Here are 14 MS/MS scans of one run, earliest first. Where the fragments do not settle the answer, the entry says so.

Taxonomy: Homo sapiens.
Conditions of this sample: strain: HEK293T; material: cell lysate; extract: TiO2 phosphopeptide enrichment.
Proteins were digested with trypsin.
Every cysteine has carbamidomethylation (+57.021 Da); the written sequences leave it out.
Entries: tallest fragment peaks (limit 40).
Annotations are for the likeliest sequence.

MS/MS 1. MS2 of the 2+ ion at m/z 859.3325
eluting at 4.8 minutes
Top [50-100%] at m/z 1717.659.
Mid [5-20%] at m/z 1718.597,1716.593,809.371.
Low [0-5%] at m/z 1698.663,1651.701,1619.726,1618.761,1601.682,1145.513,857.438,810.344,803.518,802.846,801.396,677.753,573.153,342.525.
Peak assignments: y11 at 1145.513, b6 at 573.153, parent-H3PO4 2+ at 810.344, parent at 1717.659
Best hit: GSSSSS(+79.97)PEHSASSDSTK
Chance of being right: 0.20
Also possible: GSSSS(+79.97)SPEHSASSDSTK 0.10; GSSS(+79.97)SSPEHSASSDSTK 0.10; GSS(+79.97)SSSPEHSASSDSTK 0.10

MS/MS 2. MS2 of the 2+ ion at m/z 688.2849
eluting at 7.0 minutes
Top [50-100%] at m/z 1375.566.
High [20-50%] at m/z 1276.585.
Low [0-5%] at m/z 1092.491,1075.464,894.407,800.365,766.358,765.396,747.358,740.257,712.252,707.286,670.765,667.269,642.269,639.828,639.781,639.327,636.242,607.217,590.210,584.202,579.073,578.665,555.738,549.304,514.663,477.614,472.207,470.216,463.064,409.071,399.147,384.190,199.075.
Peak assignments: y8 at 894.407, b6 at 740.257, y7-H2O at 747.358, b4-H3PO4 at 384.190, b6-H3PO4 at 642.269, a6 at 712.252, parent at 1375.566
Best hit: GKS(+79.97)EEESAETTK
Chance of being right: 0.60

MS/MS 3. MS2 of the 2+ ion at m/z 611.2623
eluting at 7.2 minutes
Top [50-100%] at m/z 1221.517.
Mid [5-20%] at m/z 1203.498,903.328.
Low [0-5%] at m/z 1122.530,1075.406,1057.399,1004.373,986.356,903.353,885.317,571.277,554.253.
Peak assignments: b7 at 903.328, b8 at 1004.373, b9 at 1075.406, b7-H2O at 885.317, b8-H2O at 986.356, b9-H2O at 1057.399, parent at 1221.517
Best hit: DRY(+79.97)ATTDTAK
Chance of being right: 0.85

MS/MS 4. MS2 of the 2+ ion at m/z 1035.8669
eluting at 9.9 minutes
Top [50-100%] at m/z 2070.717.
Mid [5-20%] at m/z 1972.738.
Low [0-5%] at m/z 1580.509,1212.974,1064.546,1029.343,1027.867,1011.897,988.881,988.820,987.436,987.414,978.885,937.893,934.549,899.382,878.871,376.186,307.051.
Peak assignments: y3 at 376.186, b13 at 1580.509, parent at 2070.717
Best hit: RS(+79.97)DVQEESEGS(+79.97)DTDDNK
Chance of being right: 0.15
Also possible: RSDVQEES(+79.97)EGS(+79.97)DTDDNK 0.15; RS(+79.97)DVQEES(+79.97)EGSDTDDNK 0.10; RS(+79.97)DVQEESEGSDT(+79.97)DDNK 0.05

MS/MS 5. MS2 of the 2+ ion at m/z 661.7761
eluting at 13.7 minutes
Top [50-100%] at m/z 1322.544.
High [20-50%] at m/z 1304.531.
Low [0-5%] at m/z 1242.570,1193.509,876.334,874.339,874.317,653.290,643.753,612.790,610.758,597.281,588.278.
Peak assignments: y6 at 874.339, y8 at 1193.509, parent-H3PO4 2+ at 612.790, parent at 1322.544
Best hit: EYRPY(+79.97)ETER
Chance of being right: 0.70
Also possible: EYRPYET(+79.97)ER 0.10; EY(+79.97)RPYETER 0.05

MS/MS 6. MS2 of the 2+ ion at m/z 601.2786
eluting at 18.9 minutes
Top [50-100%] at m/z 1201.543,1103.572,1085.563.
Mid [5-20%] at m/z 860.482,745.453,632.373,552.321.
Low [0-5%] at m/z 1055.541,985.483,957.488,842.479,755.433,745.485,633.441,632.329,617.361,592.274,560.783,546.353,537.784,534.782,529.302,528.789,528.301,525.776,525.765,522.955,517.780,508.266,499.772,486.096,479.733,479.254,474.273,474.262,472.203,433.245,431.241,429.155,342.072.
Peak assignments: y5 at 632.373, y6 at 745.453, y7 at 860.482, y8 2+ at 474.262, y9 2+ at 517.780, b3 at 342.072, y7-H2O at 842.479, b5-H3PO4 at 472.203, parent-H2O 2+ at 592.274, parent at 1201.543
Best hit: S(+79.97)SSDLSEIRK
Chance of being right: 0.98

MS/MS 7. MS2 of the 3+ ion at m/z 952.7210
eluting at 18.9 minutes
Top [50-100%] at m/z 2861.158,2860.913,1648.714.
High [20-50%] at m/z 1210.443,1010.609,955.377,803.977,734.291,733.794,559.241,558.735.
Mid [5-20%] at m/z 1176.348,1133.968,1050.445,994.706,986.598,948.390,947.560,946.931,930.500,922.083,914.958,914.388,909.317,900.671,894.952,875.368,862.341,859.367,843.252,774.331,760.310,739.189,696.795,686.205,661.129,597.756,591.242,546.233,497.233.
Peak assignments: y21 2+ at 1133.968, b15 at 1648.714
Best hit: ENM(+15.99)AQESSIQEQGVTSNTS(+79.97)DSESSSK
Chance of being right: 0.15
Also possible: ENM(+15.99)AQESSIQEQGVTSNTSDS(+79.97)ESSSK 0.10; ENM(+15.99)AQESSIQEQGVTSNTSDSES(+79.97)SSK 0.10; ENM(+15.99)AQESSIQEQGVTSNTSDSESS(+79.97)SK 0.10

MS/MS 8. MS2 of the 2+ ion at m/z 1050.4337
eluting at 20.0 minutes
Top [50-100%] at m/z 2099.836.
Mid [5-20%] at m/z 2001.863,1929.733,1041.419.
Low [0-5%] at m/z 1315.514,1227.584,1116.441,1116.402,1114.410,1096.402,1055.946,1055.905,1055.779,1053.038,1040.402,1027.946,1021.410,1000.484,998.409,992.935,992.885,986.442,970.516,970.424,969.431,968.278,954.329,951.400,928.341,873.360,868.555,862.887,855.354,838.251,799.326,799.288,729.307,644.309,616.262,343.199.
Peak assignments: y8 at 928.341, y10 at 1114.410, y18 at 1929.733, b7 at 729.307, b9 at 873.360, b10 at 986.442, y10-H2O at 1096.402, b9-H2O at 855.354, parent-H2O 2+ at 1041.419, parent at 2099.836
Best hit: AVAEEDNGSIGEETDSS(+79.97)PGR
Chance of being right: 0.65
Also possible: AVAEEDNGSIGEETDS(+79.97)SPGR 0.15; AVAEEDNGSIGEET(+79.97)DSSPGR 0.05

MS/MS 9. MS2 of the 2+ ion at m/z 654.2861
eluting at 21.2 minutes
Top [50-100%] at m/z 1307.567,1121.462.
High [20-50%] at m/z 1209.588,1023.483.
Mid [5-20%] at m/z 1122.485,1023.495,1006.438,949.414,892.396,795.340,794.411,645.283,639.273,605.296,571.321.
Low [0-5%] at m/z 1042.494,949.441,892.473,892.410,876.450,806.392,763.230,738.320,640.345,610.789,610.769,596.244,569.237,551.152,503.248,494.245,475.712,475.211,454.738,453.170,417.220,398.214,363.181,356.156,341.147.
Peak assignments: y3 at 398.214, b6 at 738.320, b7 at 795.340, y6-H3PO4 at 639.273, parent-H3PO4 2+ at 605.296, parent-H2O 2+ at 645.283, parent at 1307.567
Best hit: ELLQSS(+79.97)GDNHK
Chance of being right: 0.50
Also possible: ELLQS(+79.97)SGDNHK 0.40

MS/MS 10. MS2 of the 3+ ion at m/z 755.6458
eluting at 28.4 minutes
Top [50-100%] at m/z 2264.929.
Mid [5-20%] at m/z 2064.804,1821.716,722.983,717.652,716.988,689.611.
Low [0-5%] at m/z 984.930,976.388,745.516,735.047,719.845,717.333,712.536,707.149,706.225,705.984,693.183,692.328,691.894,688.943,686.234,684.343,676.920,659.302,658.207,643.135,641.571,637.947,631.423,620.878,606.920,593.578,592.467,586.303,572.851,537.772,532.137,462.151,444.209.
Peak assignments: y6 at 684.343, y10 2+ at 537.772, y11 2+ at 586.303, y17 at 1821.716, y20 at 2064.804, y20 3+ at 688.943, b5 at 444.209, parent-H3PO4 3+ at 722.983, parent at 2264.929
Best hit: SLGGES(+79.97)SGGTT(+79.97)PVGSFHTEAAR
Chance of being right: 0.20
Also possible: SLGGESS(+79.97)GGTT(+79.97)PVGSFHTEAAR 0.15; SLGGES(+79.97)S(+79.97)GGTTPVGSFHTEAAR 0.05; SLGGESSGGT(+79.97)T(+79.97)PVGSFHTEAAR 0.05

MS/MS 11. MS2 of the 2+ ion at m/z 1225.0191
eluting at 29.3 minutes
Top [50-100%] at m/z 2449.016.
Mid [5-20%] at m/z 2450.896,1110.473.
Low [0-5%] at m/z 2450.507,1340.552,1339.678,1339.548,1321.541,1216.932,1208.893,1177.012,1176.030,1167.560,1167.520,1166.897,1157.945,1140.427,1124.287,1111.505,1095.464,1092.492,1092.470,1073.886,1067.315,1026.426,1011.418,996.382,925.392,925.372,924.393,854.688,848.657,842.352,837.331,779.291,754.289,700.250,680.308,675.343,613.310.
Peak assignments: y6 at 675.343, y7 at 842.352, y9 at 1026.426, y12 at 1339.548, b8 at 924.393, b9 at 1011.418, b10 at 1110.473, y12-H2O at 1321.541, b10-H2O at 1092.470, parent-H3PO4 2+ at 1176.030, parent at 2449.016, b8 iso1 at 925.392, y12 iso1 at 1340.552
Best hit: YLAEDSNMSVPSEPSS(+79.97)PQSSTR
Chance of being right: 0.80
Also possible: YLAEDSNMSVPSEPS(+79.97)SPQSSTR 0.05

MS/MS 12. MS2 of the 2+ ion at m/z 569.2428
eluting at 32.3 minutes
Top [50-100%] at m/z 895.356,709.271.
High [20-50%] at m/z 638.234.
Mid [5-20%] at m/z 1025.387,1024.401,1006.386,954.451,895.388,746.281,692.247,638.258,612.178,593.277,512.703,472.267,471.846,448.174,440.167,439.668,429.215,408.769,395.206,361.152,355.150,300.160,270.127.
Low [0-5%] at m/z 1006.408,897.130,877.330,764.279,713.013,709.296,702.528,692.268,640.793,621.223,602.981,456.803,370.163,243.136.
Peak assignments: y3 at 395.206, y4 at 638.234, y5 at 709.271, y6 at 895.356, y7 at 1024.401, y7 2+ at 512.703, b2 at 243.136, b3 at 429.215, y5-NH3 at 692.247, y6-NH3 2+ at 439.668, y7-H2O at 1006.386
Best hit: LEWAY(+79.97)GYR
Chance of being right: 0.95

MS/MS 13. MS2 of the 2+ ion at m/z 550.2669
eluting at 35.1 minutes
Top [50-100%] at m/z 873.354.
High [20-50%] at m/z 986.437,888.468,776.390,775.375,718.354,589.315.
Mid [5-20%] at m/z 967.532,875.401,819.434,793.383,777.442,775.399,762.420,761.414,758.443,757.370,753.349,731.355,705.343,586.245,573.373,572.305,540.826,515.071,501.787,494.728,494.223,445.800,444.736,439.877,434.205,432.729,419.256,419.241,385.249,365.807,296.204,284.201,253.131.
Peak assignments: y3 at 419.241, y4 at 586.245, y7 at 873.354, y8 at 986.437, b3 at 284.201, y5-H3PO4 at 589.315, y6-H3PO4 at 718.354, y7-H3PO4 at 775.375, y8-H3PO4 at 888.468, y8-H3PO4 2+ at 444.736
Best hit: ILGETS(+79.97)LMR
Chance of being right: 0.90
Also possible: ILGET(+79.97)SLMR 0.05

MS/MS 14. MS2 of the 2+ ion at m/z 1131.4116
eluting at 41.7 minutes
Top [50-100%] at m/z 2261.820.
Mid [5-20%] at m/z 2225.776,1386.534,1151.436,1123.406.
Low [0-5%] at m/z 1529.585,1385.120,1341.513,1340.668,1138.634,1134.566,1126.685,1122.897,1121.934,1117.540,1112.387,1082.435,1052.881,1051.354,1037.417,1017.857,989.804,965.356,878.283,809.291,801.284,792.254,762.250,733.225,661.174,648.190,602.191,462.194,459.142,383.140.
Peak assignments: y8 at 1151.436, y12 at 1529.585, b6 at 733.225, parent-H3PO4 2+ at 1082.435, parent-NH3 2+ at 1122.897, parent at 2261.820, parent-NH3 2+ iso1 at 1123.406
Best hit: SAAEMY(+79.97)GSSFDLDY(+79.97)DFQR
Chance of being right: 0.45
Also possible: S(+79.97)AAEMYGSSFDLDY(+79.97)DFQR 0.10